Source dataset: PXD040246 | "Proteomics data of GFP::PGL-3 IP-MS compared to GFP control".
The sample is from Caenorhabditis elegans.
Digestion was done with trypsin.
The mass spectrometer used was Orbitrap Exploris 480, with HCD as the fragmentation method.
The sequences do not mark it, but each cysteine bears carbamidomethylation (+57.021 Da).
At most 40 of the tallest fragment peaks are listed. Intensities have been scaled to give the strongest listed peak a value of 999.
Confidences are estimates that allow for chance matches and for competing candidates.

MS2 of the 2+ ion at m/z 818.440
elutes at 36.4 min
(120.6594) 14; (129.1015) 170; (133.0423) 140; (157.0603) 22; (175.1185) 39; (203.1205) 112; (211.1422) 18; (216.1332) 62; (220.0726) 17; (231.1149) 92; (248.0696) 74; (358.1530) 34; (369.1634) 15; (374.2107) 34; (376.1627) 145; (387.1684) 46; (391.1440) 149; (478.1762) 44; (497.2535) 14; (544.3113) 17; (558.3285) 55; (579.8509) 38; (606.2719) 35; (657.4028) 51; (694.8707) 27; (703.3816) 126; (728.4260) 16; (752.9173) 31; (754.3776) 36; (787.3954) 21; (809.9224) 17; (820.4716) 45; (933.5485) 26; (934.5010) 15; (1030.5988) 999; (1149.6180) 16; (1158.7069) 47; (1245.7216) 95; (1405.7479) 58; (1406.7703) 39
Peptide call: MVCSKPLYVAIAQR, 0.99
PTMs: only the fixed ones; Intensity explained: 86%; Cleavages seen: 11 of 13; Source protein: Polyadenylate-binding protein (pab-1, Q9U302); Protein positions: 381-394; Order not fixed by the main ion series: A10-I11, A12-Q13
Assigned peaks: 1030.5988 (y(9)); 391.1440 (b(3)); 376.1627 (int(CSK)); 133.0423 (imm C(cam)); 703.3816 (y(12)++); 203.1205 (a(2)); 1245.7216 (y(11)); 231.1149 (b(2)); 248.0696 (int(CS)); 216.1332 (int(SK)); 1405.7479 (y(12)); 558.3285 (y(5)); 657.4028 (y(6)); 1158.7069 (y(10)); 820.4716 (y(7)); 478.1762 (b(4)); 175.1185 (y(1)); 579.8509 (y(10)++); 606.2719 (b(5)); 358.1530 (int(CSK-H2O)); 374.2107 (y(3)); 752.9173 (y(13)++); 694.8707 (y(12)-NH3++); 933.5485 (y(8)); 211.1422 (int(PL)); 809.9224 (p-NH3++); 220.0726 (int(CS-CO)); 544.3113 (int(PLYVA))